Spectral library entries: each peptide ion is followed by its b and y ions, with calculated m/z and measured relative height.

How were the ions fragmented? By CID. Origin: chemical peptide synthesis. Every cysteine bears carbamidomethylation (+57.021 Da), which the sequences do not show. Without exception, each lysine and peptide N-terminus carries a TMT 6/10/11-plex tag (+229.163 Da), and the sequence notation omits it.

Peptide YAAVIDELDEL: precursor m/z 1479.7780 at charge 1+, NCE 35
464.27 11 b2
535.31 28 b3
634.38 47 b4
747.46 28 b5
846.41 1 y7
862.49 85 b6
991.53 50 b7
1104.61 30 b8
1219.64 100 b9
1348.68 71 b10

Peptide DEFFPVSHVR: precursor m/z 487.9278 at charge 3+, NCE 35
175.12 2 y1
249.64 2 y4 2+
274.19 4 y2
345.20 3 b1
347.70 100 y6 2+
411.25 9 y3
421.24 8 y7 2+
474.24 22 b2
498.28 29 y4
559.29 3 y9 2+
597.35 12 y5
621.31 39 b3
694.40 31 y6
768.38 34 b4

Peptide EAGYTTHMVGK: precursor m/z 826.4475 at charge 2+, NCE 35
359.21 49 b1
376.28 23 y1
400.74 1 y5 2+
430.25 29 b2
433.30 89 y2
487.27 37 b3
495.25 4 b7 2+
532.37 92 y3
560.77 4 b8 2+
583.32 5 y8 2+
610.30 7 b9 2+
611.83 3 y9 2+
647.34 21 y10 2+
650.33 71 b4
663.41 100 y4
751.38 63 b5
800.47 86 y5
852.43 36 b6
901.51 49 y6
989.49 77 b7
1002.56 63 y7
1120.53 56 b8
1165.62 14 y8
1219.60 64 b9
1222.65 49 y9
1276.62 18 b10
1293.68 48 y10

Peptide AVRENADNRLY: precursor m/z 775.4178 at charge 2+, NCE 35
301.21 6 b1
400.28 2 b2
451.27 1 y3
493.27 7 b7 2+
550.29 2 b8 2+
556.38 2 b3
565.31 91 y4
575.78 4 y9 2+
625.32 1 y10 2+
628.34 21 b9 2+
680.34 1 y5
684.88 10 b10 2+
685.42 17 b4
751.37 1 y6
799.46 2 b5
865.42 4 y7
870.50 2 b6
985.53 100 b7
994.46 3 y8
1099.57 2 b8

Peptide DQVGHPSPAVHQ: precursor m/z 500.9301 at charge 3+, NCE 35
147.08 6 y1
284.14 15 y2
345.20 21 b1
368.19 27 y7 2+
383.20 55 y3
432.23 6 b6 2+
436.72 9 y8 2+
454.24 9 y4
465.23 6 y9 2+
473.26 12 b2
475.75 18 b7 2+
551.29 33 y5
559.79 27 b9 2+
572.32 15 b3
578.80 18 y11 2+
609.33 76 b10 2+
629.35 48 b4
638.33 6 y6
677.86 100 b11 2+
735.38 58 y7
766.40 39 b5

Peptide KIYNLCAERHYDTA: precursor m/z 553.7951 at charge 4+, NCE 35
191.10 2 y2
294.22 1 b1 2+
350.76 2 b2 2+
381.68 2 y6 2+
432.29 3 b3 2+
469.19 1 y4
481.72 2 y8 2+
489.31 16 b4 2+
536.31 20 b9 3+
542.58 3 y13 3+
545.85 4 b5 2+
561.74 1 y9 2+
582.00 40 b10 3+
625.87 4 b6 2+
636.35 24 b11 3+
661.39 3 b7 2+
675.30 100 y11 2+
708.38 9 b13 3+
725.91 7 b8 2+
803.96 3 b9 2+
872.49 1 b10 2+
962.43 2 y8